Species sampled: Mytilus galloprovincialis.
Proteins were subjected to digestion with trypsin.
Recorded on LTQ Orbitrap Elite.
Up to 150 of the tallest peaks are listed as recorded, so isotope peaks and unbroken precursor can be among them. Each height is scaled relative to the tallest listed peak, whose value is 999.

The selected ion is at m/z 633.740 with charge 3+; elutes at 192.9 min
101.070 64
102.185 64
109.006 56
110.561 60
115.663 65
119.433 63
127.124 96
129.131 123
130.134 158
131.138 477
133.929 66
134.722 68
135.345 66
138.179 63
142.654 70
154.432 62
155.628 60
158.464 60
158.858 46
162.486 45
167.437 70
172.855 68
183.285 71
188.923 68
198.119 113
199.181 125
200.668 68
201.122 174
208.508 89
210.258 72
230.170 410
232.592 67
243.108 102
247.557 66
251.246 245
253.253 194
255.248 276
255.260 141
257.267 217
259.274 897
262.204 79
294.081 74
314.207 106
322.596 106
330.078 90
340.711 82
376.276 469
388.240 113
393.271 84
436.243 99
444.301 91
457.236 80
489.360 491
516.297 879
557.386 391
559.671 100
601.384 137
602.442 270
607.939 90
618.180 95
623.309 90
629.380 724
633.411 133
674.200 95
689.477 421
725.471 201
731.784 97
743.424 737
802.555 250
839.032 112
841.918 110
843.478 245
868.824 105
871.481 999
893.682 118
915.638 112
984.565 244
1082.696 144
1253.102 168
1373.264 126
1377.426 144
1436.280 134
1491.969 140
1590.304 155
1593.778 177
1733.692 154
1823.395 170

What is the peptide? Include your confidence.
[TMT6plex]-GTQLNQILISILK[TMT6plex]
Estimated probability: 99%

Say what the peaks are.
- immonium Q, 101.070
- reporter, 127.124
- reporter, 129.131
- reporter, 130.134
- reporter, 131.138
- tag ion, 230.170
- LIS internal, 314.207
- y1, 376.276
- b2, 388.240
- y5-NH3++, 393.271
- TQLN internal, 457.236
- y2, 489.360
- b3, 516.297
- a4, 601.384
- y3, 602.442
- b4, 629.380
- y4, 689.477
- b5, 743.424
- y5, 802.555
- b6, 871.481
- y6, 915.638
- b7, 984.565

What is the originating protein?
Uncharacterized protein (MGAL_10B083541, A0A8B6H0J3), residues 501 to 513.

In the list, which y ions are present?
y1, y2, y3, y4, y5 and y6.

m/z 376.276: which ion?
What appears at m/z 376.276 is y1, namely the last residue (K), charge 1+.

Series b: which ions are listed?
b2, b3, b4, b5, b6 and b7.